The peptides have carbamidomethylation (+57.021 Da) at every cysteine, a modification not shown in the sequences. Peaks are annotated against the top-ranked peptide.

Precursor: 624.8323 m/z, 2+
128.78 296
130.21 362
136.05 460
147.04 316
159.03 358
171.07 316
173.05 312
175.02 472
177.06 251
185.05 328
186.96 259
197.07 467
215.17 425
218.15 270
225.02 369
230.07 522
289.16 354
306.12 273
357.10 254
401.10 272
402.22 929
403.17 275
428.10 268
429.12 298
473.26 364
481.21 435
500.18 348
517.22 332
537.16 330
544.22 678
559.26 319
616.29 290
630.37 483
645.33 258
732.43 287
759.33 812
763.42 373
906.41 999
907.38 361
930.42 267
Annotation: 906.41 = y8 | 402.22 = y4 | 759.33 = y7 | 230.07 = b3 | 630.37 = y6 | 175.02 = y1 | 907.38 = y8 M+1 | 159.03 = b2 | 517.22 = y5 | 732.43 = b7 | 403.17 = y4 M+1
First choice: SAALFEIDGVAR
Match confidence: almost certain, 99%
Other possibilities: none
Formula: C55H89N15O18
Precursor mass error: -0.8 ppm
Share of listed intensity explained: 37%
Protein: Type II secretion system protein GspC N-terminal domain-containing protein (Tery_4317, Q10WR2)
Residues: 383-394
Protein's organism: Trichodesmium erythraeum

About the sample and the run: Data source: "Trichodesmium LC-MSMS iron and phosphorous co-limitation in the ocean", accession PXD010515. This one is from Trichodesmium erythraeum IMS101. Experimental condition: strain: IMS101. Protease used: trypsin. Analysis was carried out on Orbitrap Fusion. Low-resolution MS/MS; allow 0.5 m/z on fragment masses.